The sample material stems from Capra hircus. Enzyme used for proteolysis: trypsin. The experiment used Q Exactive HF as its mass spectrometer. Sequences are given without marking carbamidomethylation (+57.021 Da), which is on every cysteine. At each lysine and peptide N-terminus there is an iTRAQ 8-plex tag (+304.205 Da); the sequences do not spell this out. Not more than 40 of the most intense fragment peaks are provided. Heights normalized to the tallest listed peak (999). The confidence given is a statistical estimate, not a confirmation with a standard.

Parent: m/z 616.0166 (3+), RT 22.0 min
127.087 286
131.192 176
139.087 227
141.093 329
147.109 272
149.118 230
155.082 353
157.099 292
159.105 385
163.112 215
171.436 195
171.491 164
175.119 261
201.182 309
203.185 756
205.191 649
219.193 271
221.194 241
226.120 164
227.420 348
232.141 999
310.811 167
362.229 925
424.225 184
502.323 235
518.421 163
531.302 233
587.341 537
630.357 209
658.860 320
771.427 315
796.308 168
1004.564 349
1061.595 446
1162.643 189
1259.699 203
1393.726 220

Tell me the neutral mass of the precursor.
Applying (m/z − 1.00728) × 3 yields 1845.028 Da.

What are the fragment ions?
175.119 [y1], 232.141 [y2], 1004.564 [y7], 1061.595 [y8], 531.302 [y8++], 1162.643 [y9], 1259.699 [y10], 630.357 [y10++], 658.860 [y11++], 362.229 [b1], 587.341 [b4], 502.323 [a3], 127.087 [int GP-CO], 155.082 [int GP], 226.120 [int PAG]

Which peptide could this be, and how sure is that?
GPAGPTGPAGKDGR
Match probability: 0.99
Close rivals: none in contention